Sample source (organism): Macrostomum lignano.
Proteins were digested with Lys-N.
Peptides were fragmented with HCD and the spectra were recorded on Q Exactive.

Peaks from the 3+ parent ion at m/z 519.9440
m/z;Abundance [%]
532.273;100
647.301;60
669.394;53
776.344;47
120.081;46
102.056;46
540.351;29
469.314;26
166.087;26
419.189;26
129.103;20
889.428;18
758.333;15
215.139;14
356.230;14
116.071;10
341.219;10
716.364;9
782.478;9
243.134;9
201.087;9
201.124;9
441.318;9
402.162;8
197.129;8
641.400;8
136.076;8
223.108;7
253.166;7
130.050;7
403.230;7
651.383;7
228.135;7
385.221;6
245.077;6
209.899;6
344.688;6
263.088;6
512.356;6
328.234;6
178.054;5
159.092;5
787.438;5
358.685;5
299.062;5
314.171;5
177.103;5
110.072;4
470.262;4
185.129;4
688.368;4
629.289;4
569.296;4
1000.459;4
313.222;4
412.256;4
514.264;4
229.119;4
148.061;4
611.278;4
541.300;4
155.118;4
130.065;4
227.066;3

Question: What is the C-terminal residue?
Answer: Glutamate (E).

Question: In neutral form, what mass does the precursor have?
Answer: That works out to 1556.810 Da: (m/z − 1.00728) × 3.

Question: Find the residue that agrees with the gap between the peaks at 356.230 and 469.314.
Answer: The match is leucine or isoleucine (L/I): gap 113.084, residue mass 113.084.

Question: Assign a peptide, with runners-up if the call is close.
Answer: KAGVLAELEDIRDE
Match confidence: confident

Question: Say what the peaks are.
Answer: 532.273 is y4; 647.301 is y5; 669.394 is b7; 776.344 is y6; 102.056 is immonium E; 540.351 is b6; 469.314 is b5; 419.189 is y3; 889.428 is y7; 758.333 is y6-H2O; 215.139 is internal EL-CO; 356.230 is b4; 341.219 is internal AGVL; 782.478 is b8; 243.134 is internal EL; 201.087 is internal AE; 201.124 is internal DI-CO; 441.318 is a5; 402.162 is y3-NH3; 641.400 is a7; 130.050 is y1-H2O; 651.383 is b7-H2O; 228.135 is internal AGV; 385.221 is internal DIR; 245.077 is y2-H2O; 263.088 is y2; 512.356 is a6; 328.234 is a4; 314.171 is internal LAE; 185.129 is internal LA; 629.289 is y5-H2O; 1000.459 is y8-H2O; 514.264 is p-NH3+++; 229.119 is internal DI; 148.061 is y1

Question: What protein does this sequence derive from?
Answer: Myosin heavy chain (BOX15_Mlig030327g1, A0A267EE99), residues 763 to 776 (other genes whose proteins hold it: 4).